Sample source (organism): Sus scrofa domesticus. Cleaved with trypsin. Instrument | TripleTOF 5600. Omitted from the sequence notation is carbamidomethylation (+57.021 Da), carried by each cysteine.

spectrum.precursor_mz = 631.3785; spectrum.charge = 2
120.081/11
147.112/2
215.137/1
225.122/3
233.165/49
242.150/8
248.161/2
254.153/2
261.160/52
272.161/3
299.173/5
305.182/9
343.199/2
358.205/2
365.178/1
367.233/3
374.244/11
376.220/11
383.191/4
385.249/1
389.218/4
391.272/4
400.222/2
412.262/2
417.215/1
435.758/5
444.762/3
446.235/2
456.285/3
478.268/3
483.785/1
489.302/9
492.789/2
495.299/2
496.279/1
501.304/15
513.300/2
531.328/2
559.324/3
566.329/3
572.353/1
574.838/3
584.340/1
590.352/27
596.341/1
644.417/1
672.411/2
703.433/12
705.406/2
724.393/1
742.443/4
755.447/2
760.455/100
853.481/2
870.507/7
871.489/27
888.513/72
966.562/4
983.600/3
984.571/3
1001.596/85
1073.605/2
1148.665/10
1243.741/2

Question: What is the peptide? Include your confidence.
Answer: LFLQGITLAGTK
How sure: near certain
Other contenders: -

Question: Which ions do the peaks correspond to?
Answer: 147.112 [y1 +K], 248.161 [y2 +T], 305.182 [y3 +G], 376.220 [y4 +A], 489.302 [y5 +L], 590.352 [y6 +T], 703.433 [y7 +I], 760.455 [y8 +G], 888.513 [y9 +Q], 444.762 [y9^2+], 1001.596 [y10 +L], 501.304 [y10^2+], 1148.665 [y11 +F], 574.838 [y11^2+], 261.160 [b2 +LF], 374.244 [b3 +L], 559.324 [b5 +QG], 672.411 [b6 +I], 358.205 [y4-H2O], 742.443 [y8-H2O], 870.507 [y9-H2O], 871.489 [y9-NH3], 435.758 [y9-H2O^2+], 984.571 [y10-NH3], 492.789 [y10-NH3^2+], 566.329 [y11-NH3^2+], 755.447 [b7-H2O], 233.165 [a2], 531.328 [a5], 644.417 [a6], 215.137 [int IT], 242.150 [int LQ], 272.161 [int GIT], 299.173 [int LQG], 343.199 [int TLAG], 389.218 [int FLQ], 400.222 [int QGIT], 120.081 [Imm-F]

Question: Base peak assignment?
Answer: Peak m/z 760.455 -> y8: the last 8 residues (GITLAGTK), charge 1+.

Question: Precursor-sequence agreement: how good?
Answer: Compared with the calculated m/z (631.3794), the error amounts to -1.4 ppm.